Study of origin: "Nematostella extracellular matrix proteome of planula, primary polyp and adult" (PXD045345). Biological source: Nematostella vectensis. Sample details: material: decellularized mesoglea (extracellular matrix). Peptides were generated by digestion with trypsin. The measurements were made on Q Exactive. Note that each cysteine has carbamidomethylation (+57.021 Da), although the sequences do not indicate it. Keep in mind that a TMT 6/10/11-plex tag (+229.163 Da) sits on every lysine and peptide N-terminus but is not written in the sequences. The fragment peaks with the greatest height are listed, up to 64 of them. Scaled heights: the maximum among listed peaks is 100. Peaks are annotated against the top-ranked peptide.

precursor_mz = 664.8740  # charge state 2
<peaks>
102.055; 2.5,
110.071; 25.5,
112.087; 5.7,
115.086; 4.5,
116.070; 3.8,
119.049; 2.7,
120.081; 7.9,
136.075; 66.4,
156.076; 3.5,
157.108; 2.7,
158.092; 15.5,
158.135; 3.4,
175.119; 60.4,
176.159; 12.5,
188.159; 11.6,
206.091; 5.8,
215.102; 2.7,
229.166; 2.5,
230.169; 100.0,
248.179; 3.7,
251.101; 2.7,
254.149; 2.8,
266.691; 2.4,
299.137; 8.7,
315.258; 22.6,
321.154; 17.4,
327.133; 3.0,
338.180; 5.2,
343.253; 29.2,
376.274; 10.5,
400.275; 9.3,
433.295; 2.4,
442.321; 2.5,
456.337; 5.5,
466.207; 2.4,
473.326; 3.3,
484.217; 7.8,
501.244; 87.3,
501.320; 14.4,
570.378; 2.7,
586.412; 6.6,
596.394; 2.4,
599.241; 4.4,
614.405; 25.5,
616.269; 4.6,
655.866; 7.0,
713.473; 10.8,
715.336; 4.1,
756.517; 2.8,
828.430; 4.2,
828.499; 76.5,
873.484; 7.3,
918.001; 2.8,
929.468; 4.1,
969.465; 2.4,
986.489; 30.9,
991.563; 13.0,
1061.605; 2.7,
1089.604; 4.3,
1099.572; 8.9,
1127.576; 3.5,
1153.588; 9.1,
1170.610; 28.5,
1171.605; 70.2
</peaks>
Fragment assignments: 175.119 [y1 +R], 338.180 [y2 +Y], 501.244 [y3 +Y], 616.269 [y4 +D], 715.336 [y5 +V], 929.468 [y7 +TL], 986.489 [y8 +G], 343.253 [b1 +I], 400.275 [b2 +G], 501.320 [b3 +T], 614.405 [b4 +L], 713.473 [b5 +V], 828.499 [b6 +D], 991.563 [b7 +Y], 157.108 [y1-H2O], 158.092 [y1-NH3], 321.154 [y2-NH3], 484.217 [y3-NH3], 599.241 [y4-NH3], 969.465 [y8-NH3], 596.394 [b4-H2O], 315.258 [a1], 473.326 [a3], 586.412 [a4], 655.866 [precursor-H2O++], 215.102 [internal-VD], 299.137 [internal-YY-CO], 327.133 [internal-YY], 112.087 [imm(R-NH3)], 136.075 [imm(Y)], 230.169 [cleaved tag]
Suggested sequence: IGTLVDYYR (0.99)
Chemical formula: C59[13C]4H98N13[15N]O17; Calculated monoisotopic mass: 1327.7339 Da; Error: -0.3 ppm; Matched intensity: 71%; Cleavages seen: 8 of 8; Organism: Nematostella vectensis; Neutral mass: 1327.733 Da; Order not shown by the fragments: none